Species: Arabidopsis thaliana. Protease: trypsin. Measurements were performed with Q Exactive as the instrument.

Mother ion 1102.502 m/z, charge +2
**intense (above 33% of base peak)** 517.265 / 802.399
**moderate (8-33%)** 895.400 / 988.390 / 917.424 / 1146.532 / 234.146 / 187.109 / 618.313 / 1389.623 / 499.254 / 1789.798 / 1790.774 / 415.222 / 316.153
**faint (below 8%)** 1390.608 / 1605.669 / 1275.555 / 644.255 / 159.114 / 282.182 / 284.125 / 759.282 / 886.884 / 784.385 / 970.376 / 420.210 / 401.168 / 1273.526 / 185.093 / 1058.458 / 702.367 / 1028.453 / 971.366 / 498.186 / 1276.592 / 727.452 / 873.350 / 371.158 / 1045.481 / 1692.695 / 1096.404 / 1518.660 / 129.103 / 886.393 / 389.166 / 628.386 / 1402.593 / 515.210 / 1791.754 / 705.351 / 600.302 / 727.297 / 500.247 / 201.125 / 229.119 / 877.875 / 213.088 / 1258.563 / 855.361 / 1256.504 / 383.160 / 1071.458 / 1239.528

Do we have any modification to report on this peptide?
No, there is none to report.

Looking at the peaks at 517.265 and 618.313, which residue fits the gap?
A residue mass of 101.048, that of threonine (T), matches the observed gap of 101.048.

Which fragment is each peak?
234.146 (y2 +SK); 420.210 (y4 +GE); 517.265 (y5 +P); 618.313 (y6 +T); 705.351 (y7 +S); 802.399 (y8 +P); 917.424 (y9 +D); 1045.481 (y10 +Q); 1146.532 (y11 +T); 1275.555 (y12 +E); 1389.623 (y13 +N); 1518.660 (y14 +E); 1605.669 (y15 +S); 1692.695 (y16 +S); 1789.798 (y17 +P); 895.400 (y17++); 187.109 (b2 +VS); 415.222 (b4 +ID); 1058.458 (b10); 1402.593 (b13 +TQD); 129.103 (y1-H2O); 499.254 (y5-H2O); 600.302 (y6-H2O); 784.385 (y8-H2O); 1028.453 (y10-NH3); 1258.563 (y12-NH3); 886.393 (y17-H2O++); 886.884 (y17-NH3++); 282.182 (b3-H2O); 159.114 (a2); 185.093 (int(PS)); 201.125 (int(SI)); 213.088 (int(DP)); 229.119 (int(ID)); 284.125 (int(PGE)); 316.153 (int(SID)); 371.158 (int(PGES)); 401.168 (int(PSSE)); 515.210 (int(PSSEN)); 644.255 (int(PSSENE))

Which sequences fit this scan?
VSIDPSSENETQDPSTPGESK
Match confidence: confident

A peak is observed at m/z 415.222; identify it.
mz=415.222; ion=b4; description=the first 4 residues (VSID), charge 1+

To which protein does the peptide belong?
Transport protein particle (TRAPP) component (TRAPPC6, Q9CAW4), residues 106 to 126.

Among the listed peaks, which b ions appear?
b2, b4, b10 and b13.

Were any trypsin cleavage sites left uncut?
Missed sites: 0.